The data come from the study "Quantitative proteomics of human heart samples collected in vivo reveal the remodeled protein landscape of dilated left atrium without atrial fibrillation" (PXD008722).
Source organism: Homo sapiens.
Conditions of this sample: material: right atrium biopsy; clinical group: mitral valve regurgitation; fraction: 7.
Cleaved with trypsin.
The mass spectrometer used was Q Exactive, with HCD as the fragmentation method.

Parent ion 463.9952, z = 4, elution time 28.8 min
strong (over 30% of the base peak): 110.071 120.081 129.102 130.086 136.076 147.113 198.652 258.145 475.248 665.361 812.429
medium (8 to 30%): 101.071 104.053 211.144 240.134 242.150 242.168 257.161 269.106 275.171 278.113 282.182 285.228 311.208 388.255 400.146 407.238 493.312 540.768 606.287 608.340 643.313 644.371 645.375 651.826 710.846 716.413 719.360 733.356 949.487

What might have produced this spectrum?
KKALSNMMHFGGYIQK
Certainty: very strong

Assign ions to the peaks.
H immonium: 110.07
F immonium: 120.08
b2^2: 129.10
Y immonium: 136.08
y7: 812.43
y6: 665.36
y2-17: 258.15
y1: 147.11
y1-17: 130.09
y8^2: 475.25
M immonium: 104.05
y2-18: 257.16
y2: 275.17
int. MH: 269.11
Q immonium: 101.07
y8: 949.49
y3: 388.26
y5: 608.34
b12^2: 651.83
b12-17^2: 643.31
y9^2: 540.77
y10^2: 606.29
int. MMH: 400.15
int. GGY: 278.11
b3-17: 311.21
int. IQ: 242.15
b13^2: 733.36

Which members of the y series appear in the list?
y1, y2, y3, y5, y6, y7, y8, y9 and y10.

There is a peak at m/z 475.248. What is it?
The ion y8^2 accounts for m/z 475.248: the last 8 residues (HFGGYIQK), charge 2+.

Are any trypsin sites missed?
Yes; the enzyme missed 2, after K1 and K2.